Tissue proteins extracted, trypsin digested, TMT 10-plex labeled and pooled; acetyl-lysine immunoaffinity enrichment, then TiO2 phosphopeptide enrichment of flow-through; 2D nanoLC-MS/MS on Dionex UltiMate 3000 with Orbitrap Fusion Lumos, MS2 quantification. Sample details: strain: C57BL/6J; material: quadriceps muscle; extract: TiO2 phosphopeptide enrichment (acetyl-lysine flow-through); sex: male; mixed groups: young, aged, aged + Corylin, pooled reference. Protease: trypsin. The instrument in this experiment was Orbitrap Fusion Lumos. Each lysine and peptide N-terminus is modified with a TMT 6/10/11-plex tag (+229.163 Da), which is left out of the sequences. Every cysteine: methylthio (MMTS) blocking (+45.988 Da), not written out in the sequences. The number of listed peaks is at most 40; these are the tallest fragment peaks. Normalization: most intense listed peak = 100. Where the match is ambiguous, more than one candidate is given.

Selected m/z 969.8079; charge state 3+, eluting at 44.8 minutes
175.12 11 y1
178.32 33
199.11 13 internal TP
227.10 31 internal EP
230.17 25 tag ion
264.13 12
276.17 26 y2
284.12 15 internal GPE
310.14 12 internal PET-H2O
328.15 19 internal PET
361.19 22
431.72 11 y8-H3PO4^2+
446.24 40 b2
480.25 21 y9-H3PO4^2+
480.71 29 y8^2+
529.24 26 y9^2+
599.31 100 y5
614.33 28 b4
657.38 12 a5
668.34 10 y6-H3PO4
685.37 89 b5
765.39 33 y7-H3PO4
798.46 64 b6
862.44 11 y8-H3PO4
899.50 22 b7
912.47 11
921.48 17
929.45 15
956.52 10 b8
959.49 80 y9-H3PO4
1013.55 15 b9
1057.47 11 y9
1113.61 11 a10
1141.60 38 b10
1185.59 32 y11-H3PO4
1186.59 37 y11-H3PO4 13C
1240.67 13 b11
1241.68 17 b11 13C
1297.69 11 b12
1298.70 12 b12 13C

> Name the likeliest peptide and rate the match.
SEPAAITGGQVGPETPEPPPS(ph)PPETR
Estimated probability: 0.99
Alternative assignments: -

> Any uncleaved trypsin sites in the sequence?
The peptide contains none.

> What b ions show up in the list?
b2, b4, b5, b6, b7, b8, b9, b10, b11 and b12.

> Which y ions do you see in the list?
y1, y2, y5, y8 and y9.

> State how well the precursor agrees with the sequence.
With a calculated m/z of 969.8040, the error comes to +4.0 ppm.